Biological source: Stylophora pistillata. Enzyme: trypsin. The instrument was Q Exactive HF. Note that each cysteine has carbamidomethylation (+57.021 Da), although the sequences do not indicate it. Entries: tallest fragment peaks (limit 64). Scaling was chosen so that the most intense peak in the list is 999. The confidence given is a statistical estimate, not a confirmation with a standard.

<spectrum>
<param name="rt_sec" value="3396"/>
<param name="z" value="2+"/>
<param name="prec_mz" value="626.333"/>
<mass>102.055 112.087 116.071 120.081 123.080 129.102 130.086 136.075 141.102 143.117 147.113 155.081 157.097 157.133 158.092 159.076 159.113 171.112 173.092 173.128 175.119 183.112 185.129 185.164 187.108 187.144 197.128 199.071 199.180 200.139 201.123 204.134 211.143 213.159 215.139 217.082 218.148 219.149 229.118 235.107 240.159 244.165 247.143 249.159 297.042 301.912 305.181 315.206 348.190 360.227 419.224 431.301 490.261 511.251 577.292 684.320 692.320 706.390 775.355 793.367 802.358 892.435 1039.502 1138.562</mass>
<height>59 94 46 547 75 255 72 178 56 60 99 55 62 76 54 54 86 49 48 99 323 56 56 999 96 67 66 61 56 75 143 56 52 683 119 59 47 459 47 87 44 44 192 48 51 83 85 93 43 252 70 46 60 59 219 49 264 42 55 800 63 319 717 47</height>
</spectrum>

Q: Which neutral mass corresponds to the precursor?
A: Mass (neutral) 1250.651 Da, computed as (m/z − 1.00728) × 2.

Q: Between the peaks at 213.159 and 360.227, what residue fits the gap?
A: The gap is 147.068, which matches phenylalanine (F), residue mass 147.068.

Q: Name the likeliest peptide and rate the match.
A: LVFVTDSANTGK (0.99)

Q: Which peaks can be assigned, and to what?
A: 120.081 imm. F, 129.102 y1-H2O, 130.086 y1-NH3, 147.113 y1, 159.076 internal SA, 173.128 internal VT-CO, 183.112 internal VT-H2O, 185.164 a2, 187.108 y2-NH3, 199.071 internal TD-H2O, 201.123 internal VT, 204.134 y2, 213.159 b2, 217.082 internal TD, 219.149 internal VF-CO, 247.143 internal VF, 305.181 y3, 348.190 internal FVT, 360.227 b3, 419.224 y4, 490.261 y5, 511.251 y10-H2O 2+, 577.292 y6, 692.320 y7, 775.355 y8-H2O, 793.367 y8, 892.435 y9, 1039.502 y10, 1138.562 y11

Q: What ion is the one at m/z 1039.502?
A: The ion y10 accounts for m/z 1039.502: the last 10 residues (FVTDSANTGK), charge 1+.

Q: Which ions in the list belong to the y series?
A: y1, y2, y3, y4, y5, y6, y7, y8, y9, y10 and y11.